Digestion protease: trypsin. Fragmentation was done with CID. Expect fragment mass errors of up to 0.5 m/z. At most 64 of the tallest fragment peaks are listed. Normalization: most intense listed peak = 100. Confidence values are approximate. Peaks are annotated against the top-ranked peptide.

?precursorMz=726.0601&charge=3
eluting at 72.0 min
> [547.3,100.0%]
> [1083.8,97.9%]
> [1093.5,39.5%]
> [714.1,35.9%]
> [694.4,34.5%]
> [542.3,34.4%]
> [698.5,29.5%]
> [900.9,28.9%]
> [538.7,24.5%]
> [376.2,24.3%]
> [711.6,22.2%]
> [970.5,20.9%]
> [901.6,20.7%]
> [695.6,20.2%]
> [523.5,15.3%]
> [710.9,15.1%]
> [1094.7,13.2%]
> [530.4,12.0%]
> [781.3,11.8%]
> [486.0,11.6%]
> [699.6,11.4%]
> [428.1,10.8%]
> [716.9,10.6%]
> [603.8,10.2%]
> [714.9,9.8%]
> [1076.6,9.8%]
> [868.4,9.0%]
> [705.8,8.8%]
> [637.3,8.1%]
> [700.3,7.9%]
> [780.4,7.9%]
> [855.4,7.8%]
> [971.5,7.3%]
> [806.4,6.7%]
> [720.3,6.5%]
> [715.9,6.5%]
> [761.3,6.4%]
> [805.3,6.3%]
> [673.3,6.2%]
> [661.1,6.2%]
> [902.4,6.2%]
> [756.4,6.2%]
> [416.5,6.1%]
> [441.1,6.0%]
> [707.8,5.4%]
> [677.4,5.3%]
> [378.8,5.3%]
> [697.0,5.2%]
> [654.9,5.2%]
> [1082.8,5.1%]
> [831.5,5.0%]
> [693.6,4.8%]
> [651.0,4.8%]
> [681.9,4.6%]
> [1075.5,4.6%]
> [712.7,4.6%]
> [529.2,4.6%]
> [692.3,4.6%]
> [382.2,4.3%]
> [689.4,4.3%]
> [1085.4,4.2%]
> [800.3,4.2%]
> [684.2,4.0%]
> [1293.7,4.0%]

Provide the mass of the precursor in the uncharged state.
Take the m/z, subtract 1.00728, multiply what remains by 3, and you get 2175.158 Da.

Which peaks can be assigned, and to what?
376.2: y1
523.5: y2
637.3: y3
694.4: y4
781.3: y5
868.4: y6
1093.5: y8
547.3: y8²⁺
603.8: y9²⁺
710.9: y11²⁺
530.4: b3
756.4: b5
855.4: b6
970.5: b7
486.0: b7²⁺
1083.8: b8
542.3: b8²⁺
654.9: b10²⁺
698.5: b11²⁺
900.9: b15²⁺
677.4: y4-NH3
689.4: b11-H2O²⁺
538.7: y8-NH3²⁺ or y8-H2O²⁺
971.5: b7 M+1
1094.7: y8 M+1

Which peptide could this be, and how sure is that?
[+229.1629]-ATQPEVDLPQSSGNFK[+229.1629] (firm)

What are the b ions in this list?
b3, b5, b6, b7, b8, b10, b11 and b15.

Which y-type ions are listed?
y1, y2, y3, y4, y5, y6, y8, y9 and y11.